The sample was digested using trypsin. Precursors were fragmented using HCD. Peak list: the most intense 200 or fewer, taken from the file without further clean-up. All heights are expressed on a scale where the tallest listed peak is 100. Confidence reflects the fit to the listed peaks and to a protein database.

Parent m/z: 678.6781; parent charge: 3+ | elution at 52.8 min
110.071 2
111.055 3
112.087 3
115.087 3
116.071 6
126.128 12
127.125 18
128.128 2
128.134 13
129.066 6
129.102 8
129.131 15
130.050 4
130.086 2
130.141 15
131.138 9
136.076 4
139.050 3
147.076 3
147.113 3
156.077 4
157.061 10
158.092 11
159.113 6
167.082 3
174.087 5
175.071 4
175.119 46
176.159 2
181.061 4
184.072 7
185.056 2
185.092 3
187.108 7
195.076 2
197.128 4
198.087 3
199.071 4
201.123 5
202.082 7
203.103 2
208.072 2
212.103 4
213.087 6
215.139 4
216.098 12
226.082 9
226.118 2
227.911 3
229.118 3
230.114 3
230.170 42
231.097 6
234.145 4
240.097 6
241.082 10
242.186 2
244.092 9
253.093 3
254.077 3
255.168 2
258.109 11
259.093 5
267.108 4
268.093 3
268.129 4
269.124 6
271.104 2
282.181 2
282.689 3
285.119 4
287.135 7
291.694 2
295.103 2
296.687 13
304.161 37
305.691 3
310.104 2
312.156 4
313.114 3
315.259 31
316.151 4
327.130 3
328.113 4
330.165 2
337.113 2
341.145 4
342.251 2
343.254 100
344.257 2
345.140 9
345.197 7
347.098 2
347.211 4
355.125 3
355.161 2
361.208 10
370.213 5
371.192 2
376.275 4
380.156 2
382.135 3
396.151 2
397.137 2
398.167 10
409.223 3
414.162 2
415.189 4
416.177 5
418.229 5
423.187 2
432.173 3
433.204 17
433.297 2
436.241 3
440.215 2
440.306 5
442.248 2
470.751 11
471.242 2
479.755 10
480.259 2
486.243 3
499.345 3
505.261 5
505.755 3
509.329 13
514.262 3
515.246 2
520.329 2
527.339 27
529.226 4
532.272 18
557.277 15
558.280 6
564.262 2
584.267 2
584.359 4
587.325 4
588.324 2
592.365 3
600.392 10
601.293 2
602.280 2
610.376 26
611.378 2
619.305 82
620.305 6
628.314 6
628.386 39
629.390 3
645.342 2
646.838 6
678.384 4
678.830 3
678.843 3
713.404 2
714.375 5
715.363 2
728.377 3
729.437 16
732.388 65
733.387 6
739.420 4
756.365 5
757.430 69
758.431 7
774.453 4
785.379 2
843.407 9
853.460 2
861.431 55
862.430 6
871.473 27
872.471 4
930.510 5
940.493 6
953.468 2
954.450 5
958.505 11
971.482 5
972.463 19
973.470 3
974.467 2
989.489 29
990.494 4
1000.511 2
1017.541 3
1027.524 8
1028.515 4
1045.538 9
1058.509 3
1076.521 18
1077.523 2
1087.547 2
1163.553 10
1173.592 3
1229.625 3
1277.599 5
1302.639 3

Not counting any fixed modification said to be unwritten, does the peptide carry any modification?
Yep: a TMT 6/10/11-plex tag on the N-terminus.

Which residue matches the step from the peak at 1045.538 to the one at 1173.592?
They sit 128.054 apart, and that matches glutamine (Q) (residue mass 128.059).

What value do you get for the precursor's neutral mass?
2033.012 Da, calculated as (m/z − 1.00728) × 3.

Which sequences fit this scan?
[TMT6plex]-IPSTENSSQEISVEER (0.99)

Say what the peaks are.
175.119 (y1), 304.161 (y2), 433.204 (y3), 532.272 (y4), 619.305 (y5), 732.388 (y6), 861.431 (y7), 989.489 (y8), 1076.521 (y9), 1163.553 (y10), 1277.599 (y11), 343.254 (b1), 440.306 (b2), 527.339 (b3), 628.386 (b4), 757.430 (b5), 871.473 (b6), 958.505 (b7), 1045.538 (b8), 1173.592 (b9), 1302.639 (b10), 158.092 (y1-NH3), 287.135 (y2-NH3), 415.189 (y3-H2O), 416.177 (y3-NH3), 514.262 (y4-H2O), 515.246 (y4-NH3), 601.293 (y5-H2O), 602.280 (y5-NH3), 714.375 (y6-H2O), 715.363 (y6-NH3), 971.482 (y8-H2O), 972.463 (y8-NH3), 486.243 (y8-H2O²⁺), 1058.509 (y9-H2O), 509.329 (b3-H2O), 610.376 (b4-H2O), 739.420 (b5-H2O), 853.460 (b6-H2O), 940.493 (b7-H2O), 1027.524 (b8-H2O), 1028.515 (b8-NH3), 315.259 (a1), 499.345 (a3), 600.392 (a4), 729.437 (a5), 930.510 (a7), 1017.541 (a8), 147.076 (SS-CO internal), 157.061 (SS-H2O internal), 159.113 (SV-CO internal), 167.082 (PS-H2O internal), 174.087 (NS-CO internal), 175.071 (SS internal), 184.072 (NS-H2O internal), 185.092 (PS internal), 187.108 (SV internal), 198.087 (SQ-H2O internal), 201.123 (IS internal), 202.082 (NS internal), 203.103 (TE-CO internal), 213.087 (TE-H2O internal), 216.098 (SQ internal), 226.082 (EN-H2O internal), 229.118 (VE internal), 230.114 (QE-CO internal), 231.097 (TE internal), 240.097 (QE-H2O internal), 241.082 (EE-H2O internal), 244.092 (EN internal), 258.109 (QE internal), 259.093 (EE internal), 312.156 (EIS-H2O internal), 316.151 (SVE internal), 327.130 (TEN-H2O internal), 330.165 (EIS internal), 345.140 (TEN internal), 371.192 (QEI internal), 432.173 (STEN internal), 529.226 (PSTEN internal), 112.087 (imm. R-NH3), 230.170 (cleaved tag), 126.128 (reporter), 127.125 (reporter), 128.128 (reporter), 128.134 (reporter), 129.131 (reporter), 130.141 (reporter), 131.138 (reporter), 344.257 (b1 M+1), 611.378 (b4-H2O M+1), 620.305 (y5 M+1), 629.390 (b4 M+1), 733.387 (y6 M+1), 758.431 (b5 M+1), 862.430 (y7 M+1), 872.471 (b6 M+1), 973.470 (y8-NH3 M+1), 974.467 (y8-NH3 M+2), 990.494 (y8 M+1), 1077.523 (y9 M+1)

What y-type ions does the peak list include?
y1, y2, y3, y4, y5, y6, y7, y8, y9, y10 and y11.